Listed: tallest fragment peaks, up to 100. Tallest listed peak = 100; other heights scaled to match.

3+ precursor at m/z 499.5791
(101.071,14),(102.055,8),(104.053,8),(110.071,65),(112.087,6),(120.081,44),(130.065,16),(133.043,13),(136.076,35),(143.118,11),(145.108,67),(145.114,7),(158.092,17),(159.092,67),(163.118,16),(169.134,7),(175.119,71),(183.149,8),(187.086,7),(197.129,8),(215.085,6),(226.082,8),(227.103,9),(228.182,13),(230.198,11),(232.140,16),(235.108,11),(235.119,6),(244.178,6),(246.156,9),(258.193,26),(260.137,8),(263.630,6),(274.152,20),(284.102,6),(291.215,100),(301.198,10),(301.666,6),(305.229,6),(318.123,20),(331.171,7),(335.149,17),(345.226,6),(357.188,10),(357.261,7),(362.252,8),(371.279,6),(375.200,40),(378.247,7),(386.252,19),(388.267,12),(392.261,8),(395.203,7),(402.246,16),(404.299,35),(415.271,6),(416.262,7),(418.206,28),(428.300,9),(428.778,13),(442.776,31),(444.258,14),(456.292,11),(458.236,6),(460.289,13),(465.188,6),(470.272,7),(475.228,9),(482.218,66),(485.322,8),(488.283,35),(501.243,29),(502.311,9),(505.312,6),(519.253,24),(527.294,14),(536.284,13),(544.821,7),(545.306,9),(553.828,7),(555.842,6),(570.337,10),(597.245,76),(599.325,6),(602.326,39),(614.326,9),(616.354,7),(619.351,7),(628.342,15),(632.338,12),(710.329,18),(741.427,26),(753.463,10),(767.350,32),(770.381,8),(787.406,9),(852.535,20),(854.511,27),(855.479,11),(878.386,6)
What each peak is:
mz,ion
175.119,y1
335.149,y2
482.218,y3
597.245,y4
710.329,y5
767.350,y6
274.152,b1
375.200,b2
488.283,b3
602.326,b4
787.406,b6
158.092,y1-NH3
318.123,y2-NH3
465.188,y3-NH3
878.386,y7-NH3
357.188,b2-H2O
470.272,b3-H2O
770.381,b6-NH3
246.156,a1
460.289,a3
101.071,immonium Q
102.055,immonium E
112.087,immonium R-NH3
120.081,immonium F
133.043,immonium C(cam)
145.108,cleaved tag
Match: (+144.10)-ETLNQGLDFC(+57.02)R
Reliability: secure
PTMs: an iTRAQ 4-plex tag on the N-terminus and carbamidomethylation on C10 | Theoretical neutral mass: 1495.7211 Da | Bond coverage: 10 of 10 | From protein: Lanosterol synthase (Lss, Q8BLN5) | Location: 559-569 | Observed mass: 1495.715 Da | Order taken from the database: none

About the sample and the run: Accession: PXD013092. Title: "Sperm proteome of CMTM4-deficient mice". Source species: Mus musculus. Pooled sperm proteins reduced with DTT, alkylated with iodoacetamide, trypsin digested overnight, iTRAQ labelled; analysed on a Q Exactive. Sample conditions: material: sperm; itraq mix: Cmtm4 knockout and wild type. Proteins were subjected to digestion with trypsin. The experiment used Q Exactive as its mass spectrometer.